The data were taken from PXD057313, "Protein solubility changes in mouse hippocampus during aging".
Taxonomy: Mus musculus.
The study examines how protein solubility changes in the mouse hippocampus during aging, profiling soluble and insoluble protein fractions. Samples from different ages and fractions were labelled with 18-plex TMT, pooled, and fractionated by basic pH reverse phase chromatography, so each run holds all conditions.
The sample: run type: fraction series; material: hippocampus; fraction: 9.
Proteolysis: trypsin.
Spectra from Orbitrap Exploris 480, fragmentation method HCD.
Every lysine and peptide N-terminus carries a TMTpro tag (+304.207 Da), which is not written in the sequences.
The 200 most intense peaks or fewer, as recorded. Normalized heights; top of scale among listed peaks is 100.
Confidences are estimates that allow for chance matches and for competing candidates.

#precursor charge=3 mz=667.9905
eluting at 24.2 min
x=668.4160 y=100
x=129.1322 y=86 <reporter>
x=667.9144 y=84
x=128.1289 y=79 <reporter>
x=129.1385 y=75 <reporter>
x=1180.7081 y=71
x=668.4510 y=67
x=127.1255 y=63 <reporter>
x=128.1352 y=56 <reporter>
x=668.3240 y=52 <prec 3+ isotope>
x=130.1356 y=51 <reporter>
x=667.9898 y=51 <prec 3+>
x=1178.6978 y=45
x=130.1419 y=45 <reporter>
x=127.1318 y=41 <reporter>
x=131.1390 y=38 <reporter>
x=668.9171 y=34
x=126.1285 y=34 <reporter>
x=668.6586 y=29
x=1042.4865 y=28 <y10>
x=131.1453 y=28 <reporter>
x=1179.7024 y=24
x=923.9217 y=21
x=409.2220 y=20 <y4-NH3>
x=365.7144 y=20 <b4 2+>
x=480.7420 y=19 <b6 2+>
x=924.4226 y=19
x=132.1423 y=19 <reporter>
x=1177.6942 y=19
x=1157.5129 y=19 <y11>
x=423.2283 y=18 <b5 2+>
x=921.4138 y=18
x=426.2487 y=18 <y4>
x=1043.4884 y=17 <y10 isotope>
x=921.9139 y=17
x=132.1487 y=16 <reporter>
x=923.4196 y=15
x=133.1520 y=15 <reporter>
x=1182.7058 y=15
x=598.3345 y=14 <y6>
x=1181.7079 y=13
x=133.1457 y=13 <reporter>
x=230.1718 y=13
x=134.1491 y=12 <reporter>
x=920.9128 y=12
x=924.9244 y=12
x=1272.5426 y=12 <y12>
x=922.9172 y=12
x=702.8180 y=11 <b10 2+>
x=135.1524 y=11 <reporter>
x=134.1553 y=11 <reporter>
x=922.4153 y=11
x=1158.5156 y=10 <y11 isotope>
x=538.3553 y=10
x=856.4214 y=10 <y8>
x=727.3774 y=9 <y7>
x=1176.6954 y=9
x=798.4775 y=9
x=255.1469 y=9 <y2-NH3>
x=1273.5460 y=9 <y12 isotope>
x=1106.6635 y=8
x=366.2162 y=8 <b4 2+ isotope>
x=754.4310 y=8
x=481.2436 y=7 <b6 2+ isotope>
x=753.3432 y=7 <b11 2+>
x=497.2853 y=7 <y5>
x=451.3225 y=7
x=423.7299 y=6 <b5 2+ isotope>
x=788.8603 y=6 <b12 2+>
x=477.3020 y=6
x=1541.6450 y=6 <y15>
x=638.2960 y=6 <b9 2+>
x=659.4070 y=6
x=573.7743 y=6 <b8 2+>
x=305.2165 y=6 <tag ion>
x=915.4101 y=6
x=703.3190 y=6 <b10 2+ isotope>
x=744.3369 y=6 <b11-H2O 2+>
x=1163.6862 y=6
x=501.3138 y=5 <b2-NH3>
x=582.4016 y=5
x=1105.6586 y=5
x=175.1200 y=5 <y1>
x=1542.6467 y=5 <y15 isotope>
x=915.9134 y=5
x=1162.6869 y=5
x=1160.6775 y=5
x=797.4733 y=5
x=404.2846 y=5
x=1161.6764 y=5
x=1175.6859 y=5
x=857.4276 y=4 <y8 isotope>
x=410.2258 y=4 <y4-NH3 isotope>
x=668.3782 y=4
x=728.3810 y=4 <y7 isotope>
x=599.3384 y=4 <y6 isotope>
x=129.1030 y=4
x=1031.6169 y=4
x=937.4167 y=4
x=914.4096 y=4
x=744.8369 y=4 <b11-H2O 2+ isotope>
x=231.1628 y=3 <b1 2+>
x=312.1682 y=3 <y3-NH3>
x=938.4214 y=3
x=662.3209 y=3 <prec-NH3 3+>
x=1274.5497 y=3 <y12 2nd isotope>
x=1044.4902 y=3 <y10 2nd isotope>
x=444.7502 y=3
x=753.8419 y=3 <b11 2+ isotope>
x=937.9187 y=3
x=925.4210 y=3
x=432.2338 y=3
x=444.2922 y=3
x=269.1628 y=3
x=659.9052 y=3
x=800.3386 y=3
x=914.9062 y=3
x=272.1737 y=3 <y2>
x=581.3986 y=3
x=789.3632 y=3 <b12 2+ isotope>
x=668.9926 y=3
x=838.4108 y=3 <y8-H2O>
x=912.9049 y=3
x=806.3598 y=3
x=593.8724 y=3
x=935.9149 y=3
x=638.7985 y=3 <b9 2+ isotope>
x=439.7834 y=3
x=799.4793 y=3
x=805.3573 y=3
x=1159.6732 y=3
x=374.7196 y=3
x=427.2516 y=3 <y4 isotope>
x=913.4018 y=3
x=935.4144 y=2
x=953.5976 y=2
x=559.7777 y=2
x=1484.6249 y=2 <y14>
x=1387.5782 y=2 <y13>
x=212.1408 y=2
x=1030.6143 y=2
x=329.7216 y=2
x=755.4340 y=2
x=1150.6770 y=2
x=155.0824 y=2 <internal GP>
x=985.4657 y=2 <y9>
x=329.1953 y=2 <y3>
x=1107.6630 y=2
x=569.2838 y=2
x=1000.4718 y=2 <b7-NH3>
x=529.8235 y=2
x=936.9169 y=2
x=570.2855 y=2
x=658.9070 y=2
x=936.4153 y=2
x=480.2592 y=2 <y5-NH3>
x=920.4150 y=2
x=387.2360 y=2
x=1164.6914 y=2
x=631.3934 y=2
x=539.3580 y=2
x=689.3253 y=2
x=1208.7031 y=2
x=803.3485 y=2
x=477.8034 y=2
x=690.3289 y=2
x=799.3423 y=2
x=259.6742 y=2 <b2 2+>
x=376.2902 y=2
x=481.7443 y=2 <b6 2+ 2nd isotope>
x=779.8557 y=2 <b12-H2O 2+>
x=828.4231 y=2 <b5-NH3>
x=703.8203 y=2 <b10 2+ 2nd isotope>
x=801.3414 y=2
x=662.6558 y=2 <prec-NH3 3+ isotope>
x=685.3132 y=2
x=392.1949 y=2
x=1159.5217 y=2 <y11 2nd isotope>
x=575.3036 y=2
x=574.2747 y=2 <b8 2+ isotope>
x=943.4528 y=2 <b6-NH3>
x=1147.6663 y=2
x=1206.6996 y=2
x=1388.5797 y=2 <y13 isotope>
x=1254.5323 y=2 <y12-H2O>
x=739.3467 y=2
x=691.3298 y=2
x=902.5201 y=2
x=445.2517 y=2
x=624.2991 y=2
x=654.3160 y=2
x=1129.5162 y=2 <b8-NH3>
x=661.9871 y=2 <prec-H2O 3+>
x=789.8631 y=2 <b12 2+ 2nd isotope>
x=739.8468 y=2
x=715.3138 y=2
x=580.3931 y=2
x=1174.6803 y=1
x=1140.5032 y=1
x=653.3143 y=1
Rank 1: RGPDDDGEEETAPGPR, 0.99
Modifications: only the fixed ones
Elemental formula: C75[13C]7H129N23[15N]2O33
Matched intensity: 57%
Species: Mus musculus
Neutral mass: 2000.950 Da